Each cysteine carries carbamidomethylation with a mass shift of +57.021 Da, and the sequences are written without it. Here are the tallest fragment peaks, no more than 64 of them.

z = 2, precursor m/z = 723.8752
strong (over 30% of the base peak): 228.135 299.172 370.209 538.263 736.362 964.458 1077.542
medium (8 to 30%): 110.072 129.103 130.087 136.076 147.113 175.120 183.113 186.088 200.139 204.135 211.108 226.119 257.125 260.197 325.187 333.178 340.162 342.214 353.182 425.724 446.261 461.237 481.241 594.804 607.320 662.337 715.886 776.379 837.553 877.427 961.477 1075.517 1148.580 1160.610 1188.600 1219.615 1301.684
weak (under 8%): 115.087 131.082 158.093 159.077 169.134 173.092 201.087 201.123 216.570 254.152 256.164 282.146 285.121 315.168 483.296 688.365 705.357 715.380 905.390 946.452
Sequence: LNAAISTNSELEGK
Confidence in the match: confident
Theoretical neutral mass: 1445.7362 Da | Bonds covered: 11 of 13 | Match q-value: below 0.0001 | From protein: Superoxide dismutase (Fe/Mn, D8LI17) | Order not shown by the fragments: L1-N2, S9-E10
Annotation: y1-18 = 129.10, y1-17 = 130.09, y1 = 147.11, internal-NA-28 = 158.09, internal-IS-18 = 183.11, internal-NA = 186.09, a2 = 200.14, internal-IS = 201.12, y2 = 204.14, b2-17 = 211.11, b2 = 228.14, internal-AAI = 256.16, internal-NAA = 257.13, b3-17 = 282.15, b3 = 299.17, y3-18 = 315.17, y3 = 333.18, a4 = 342.21, b4-17 = 353.18, b4 = 370.21, y4 = 446.26, b5 = 483.30, y6 = 662.34, y7 = 776.38, y8 = 877.43, y9-18 = 946.45, y9 = 964.46, y10 = 1077.54, y11 = 1148.58, y12 = 1219.62

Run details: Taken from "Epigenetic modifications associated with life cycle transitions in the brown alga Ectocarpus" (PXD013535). The sample material stems from Ectocarpus siliculosus. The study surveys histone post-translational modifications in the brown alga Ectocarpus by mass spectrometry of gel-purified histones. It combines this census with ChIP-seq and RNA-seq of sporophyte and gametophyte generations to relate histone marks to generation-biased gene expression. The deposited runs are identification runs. Conditions of this sample: strain: Ec32; material: histones from isolated nuclei; extract: acid-extracted histones, SDS-PAGE gel band, protease digest. Peptides were generated by digestion with trypsin. Instrument and fragmentation method: Q Exactive HF-X, HCD.